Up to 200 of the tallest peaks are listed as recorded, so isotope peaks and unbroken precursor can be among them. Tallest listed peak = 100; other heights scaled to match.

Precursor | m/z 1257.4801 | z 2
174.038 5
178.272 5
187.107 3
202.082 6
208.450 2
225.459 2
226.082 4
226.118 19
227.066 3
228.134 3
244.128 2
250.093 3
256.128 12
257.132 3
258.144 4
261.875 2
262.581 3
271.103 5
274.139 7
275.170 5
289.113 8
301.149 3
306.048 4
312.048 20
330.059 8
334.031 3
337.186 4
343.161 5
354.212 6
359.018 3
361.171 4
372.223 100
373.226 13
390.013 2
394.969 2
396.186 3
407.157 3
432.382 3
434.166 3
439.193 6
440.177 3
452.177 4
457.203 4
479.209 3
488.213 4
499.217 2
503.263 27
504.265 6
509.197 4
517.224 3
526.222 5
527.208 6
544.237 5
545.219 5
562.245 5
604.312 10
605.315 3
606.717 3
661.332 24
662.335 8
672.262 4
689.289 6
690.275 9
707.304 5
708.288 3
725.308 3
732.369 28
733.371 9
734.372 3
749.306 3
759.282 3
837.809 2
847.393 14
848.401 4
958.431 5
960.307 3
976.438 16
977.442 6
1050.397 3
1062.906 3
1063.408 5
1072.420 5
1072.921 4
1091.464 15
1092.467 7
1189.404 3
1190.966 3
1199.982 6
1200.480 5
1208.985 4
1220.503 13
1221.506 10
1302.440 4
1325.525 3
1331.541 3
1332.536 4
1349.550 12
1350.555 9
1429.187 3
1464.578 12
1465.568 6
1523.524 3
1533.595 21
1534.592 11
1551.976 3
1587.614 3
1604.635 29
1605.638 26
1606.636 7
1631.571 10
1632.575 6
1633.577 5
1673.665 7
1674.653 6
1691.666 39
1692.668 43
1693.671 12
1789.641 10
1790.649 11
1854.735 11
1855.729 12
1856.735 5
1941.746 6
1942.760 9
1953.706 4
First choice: SSVSNSYSAS(ph)DEEDEDAGTMPQK, high
Mods: phosphorylation on S10; Calculated mass: 2512.9425 Da; Mass error: +1.2 ppm; Observed mass: 2512.946 Da
Fragment matches: int(SV) (187.107); int(SN) (202.082); int(PQ) (226.118); b3-18 (256.128); b3-18 isotope (257.132); y2-17 (258.144); int(SNS-18) (271.103); b3 (274.139); y2 (275.170); int(SNS) (289.113); int(VSN) (301.149); b4-18 (343.161); y3-18 (354.212); b4 (361.171); y3 (372.223); y3 isotope (373.226); int(SNSY) (452.177); b5-18 (457.203); y4 (503.263); y4 isotope (504.265); b6-18 (544.237); b6-17 (545.219); b6 (562.245); y5 (604.312); y5 isotope (605.315); y6 (661.332); y6 isotope (662.335); b7-18 (707.304); b7-17 (708.288); b7 (725.308); y7 (732.369); y7 isotope (733.371); y7 2nd isotope (734.372); y8 (847.393); y8 isotope (848.401); y9-18 (958.431); y9 (976.438); y9 isotope (977.442); y10 (1091.464); y10 isotope (1092.467); y11 (1220.503); y11 isotope (1221.506); y12-18 (1331.541); y12-18 isotope (1332.536); y12 (1349.550); y12 isotope (1350.555); y13 (1464.578); y13 isotope (1465.568); y14-98 (1533.595); y14-98 isotope (1534.592); y15-98 (1604.635); y15-98 isotope (1605.638); y15-98 2nd isotope (1606.636); y14 (1631.571); y14 isotope (1632.575); y14 2nd isotope (1633.577); y16-98 (1691.666); y16-98 isotope (1692.668); y16-98 2nd isotope (1693.671); y16 (1789.641); y16 isotope (1790.649); y17-98 (1854.735); y17-98 isotope (1855.729); y17-98 2nd isotope (1856.735); y18-98 (1941.746); y18-98 isotope (1942.760)

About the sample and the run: Species in the dataset: Saccharomyces cerevisiae and Homo sapiens. Recorded for this sample: extract: phosphopeptides (Fe(III)-IMAC enrichment). Analysis was carried out on Orbitrap Fusion Lumos.